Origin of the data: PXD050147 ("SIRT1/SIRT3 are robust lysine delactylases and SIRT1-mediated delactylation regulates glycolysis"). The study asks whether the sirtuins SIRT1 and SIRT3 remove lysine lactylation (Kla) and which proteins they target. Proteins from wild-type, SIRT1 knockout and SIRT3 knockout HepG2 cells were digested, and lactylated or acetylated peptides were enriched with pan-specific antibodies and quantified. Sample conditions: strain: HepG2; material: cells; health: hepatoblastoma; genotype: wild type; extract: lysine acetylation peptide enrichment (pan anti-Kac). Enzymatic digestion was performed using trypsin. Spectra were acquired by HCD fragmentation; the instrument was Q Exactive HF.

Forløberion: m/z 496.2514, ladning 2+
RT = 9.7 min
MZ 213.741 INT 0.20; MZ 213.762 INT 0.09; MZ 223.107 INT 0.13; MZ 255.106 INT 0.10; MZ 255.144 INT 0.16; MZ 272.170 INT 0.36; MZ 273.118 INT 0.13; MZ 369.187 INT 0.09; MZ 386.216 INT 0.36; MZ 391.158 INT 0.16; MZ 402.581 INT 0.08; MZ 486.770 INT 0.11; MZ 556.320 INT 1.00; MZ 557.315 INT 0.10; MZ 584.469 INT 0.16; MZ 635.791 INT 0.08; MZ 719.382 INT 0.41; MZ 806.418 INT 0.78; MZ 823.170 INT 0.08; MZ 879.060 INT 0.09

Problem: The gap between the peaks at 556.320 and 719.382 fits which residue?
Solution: Between the peaks lies a gap of 163.062, matching tyrosine (Y), for which the residue mass is 163.063.

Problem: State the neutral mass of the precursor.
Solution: Multiplying (m/z − 1.00728) by 2 gives a neutral mass of 990.488 Da.

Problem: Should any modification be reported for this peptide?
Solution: Yes, report acetylation on K5.

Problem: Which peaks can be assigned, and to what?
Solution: 272.170 is y_2, 386.216 is y_3, 556.320 is y_4, 719.382 is y_5, 806.418 is y_6, 273.118 is b_3, 255.144 is y_2-NH3, 369.187 is y_3-NH3, 255.106 is b_3-H2O

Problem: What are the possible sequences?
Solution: ANSYK[Acetyl]NPR
Match confidence: 99%

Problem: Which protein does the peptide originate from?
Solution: Ankyrin repeat and LEM domain-containing protein 2 (ANKLE2, Q86XL3), residues 298 to 305.

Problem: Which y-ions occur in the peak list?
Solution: y2, y3, y4, y5 and y6.

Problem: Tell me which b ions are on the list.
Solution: b3.

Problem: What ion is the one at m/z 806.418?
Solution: At m/z 806.418: y_6, corresponding to the last 6 residues (SYKNPR), charge 1+.